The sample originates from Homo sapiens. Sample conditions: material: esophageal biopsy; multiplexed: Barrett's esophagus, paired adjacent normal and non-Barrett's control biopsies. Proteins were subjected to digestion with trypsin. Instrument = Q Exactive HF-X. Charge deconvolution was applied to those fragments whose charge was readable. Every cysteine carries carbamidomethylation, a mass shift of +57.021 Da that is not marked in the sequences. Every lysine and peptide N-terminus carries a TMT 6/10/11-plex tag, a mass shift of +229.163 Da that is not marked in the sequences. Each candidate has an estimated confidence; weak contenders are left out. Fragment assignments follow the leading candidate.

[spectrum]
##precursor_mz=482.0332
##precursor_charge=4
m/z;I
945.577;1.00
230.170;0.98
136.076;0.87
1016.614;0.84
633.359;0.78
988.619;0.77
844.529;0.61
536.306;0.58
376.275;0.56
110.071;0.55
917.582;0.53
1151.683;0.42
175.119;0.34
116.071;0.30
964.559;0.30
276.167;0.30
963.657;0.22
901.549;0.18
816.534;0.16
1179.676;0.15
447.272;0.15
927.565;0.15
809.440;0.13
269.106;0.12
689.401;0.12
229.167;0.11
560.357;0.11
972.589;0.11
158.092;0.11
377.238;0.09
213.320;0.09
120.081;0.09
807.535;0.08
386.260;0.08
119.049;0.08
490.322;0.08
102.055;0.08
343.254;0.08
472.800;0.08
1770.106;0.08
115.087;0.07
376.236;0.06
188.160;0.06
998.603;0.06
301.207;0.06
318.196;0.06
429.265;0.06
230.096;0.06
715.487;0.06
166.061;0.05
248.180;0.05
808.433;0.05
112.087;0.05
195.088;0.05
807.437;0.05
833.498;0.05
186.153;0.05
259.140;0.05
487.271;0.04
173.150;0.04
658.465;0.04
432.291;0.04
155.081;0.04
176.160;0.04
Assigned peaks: 376.275 (y1 +K), 536.306 (y2 +C), 633.359 (y3 +P), 301.207 (b1 +A), 658.465 (b2 +K), 715.487 (b3 +G), 844.529 (b4 +E), 945.577 (b5 +T), 1016.614 (b6 +A), 1179.676 (b7 +Y), 927.565 (b5-H2O), 998.603 (b6-H2O), 816.534 (a4), 917.582 (a5), 988.619 (a6), 1151.683 (a7), 102.055 (imm(E)), 136.076 (imm(Y)), 230.170 (whole tag)
Best match: AKGETAYLPCK
P(correct): 99%
Modified residues: only the fixed ones; Molecular formula: C78[13C]12H148N17[15N]3O23S; Monoisotopic mass: 1924.1061 Da; Precursor error: -1.2 ppm; Intensity explained: 63%; Source protein: Coxsackievirus and adenovirus receptor (CXADR, P78310); Residues whose order the peaks leave open: none